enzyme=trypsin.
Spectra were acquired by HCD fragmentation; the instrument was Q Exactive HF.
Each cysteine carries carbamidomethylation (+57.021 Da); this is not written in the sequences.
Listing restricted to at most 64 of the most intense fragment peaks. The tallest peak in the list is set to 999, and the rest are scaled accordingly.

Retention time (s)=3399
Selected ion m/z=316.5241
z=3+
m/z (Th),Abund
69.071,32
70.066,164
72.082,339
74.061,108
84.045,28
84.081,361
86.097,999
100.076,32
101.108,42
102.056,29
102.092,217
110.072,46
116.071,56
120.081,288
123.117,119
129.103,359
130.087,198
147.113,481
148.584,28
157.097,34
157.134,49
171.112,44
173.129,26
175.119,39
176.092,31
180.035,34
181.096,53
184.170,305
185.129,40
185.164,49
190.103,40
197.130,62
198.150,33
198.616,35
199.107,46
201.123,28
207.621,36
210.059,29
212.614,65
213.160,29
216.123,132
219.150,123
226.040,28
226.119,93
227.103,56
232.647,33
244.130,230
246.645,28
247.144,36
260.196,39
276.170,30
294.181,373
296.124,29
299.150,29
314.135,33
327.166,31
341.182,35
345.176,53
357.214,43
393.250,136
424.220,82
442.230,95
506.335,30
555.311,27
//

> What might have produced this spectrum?
KDPTLVFK, probability 99%

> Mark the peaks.
imm(L/I) 86.097, y1 147.113, y2 294.181, imm(K-NH3) 84.081, y1-H2O 129.103, imm(V) 72.082, imm(F) 120.081, b2 244.130, y1-NH3 130.087, imm(P) 70.066, y3 393.250, int. VF-CO 219.150, y1^2+ 74.061, b4 442.230, b2-H2O 226.119, b4-H2O 424.220, b4-H2O^2+ 212.614, y3^2+ 197.130, b2-NH3 227.103, int. PT-H2O 181.096, int. LV-CO 185.164, int. PT 199.107, int. PT-CO 171.112, a1 101.108, int. VF 247.144, b3 341.182, int. DPT 314.135, y2-H2O 276.170, y4 506.335, int. DPT-H2O 296.124, int. LV 213.160, b5 555.311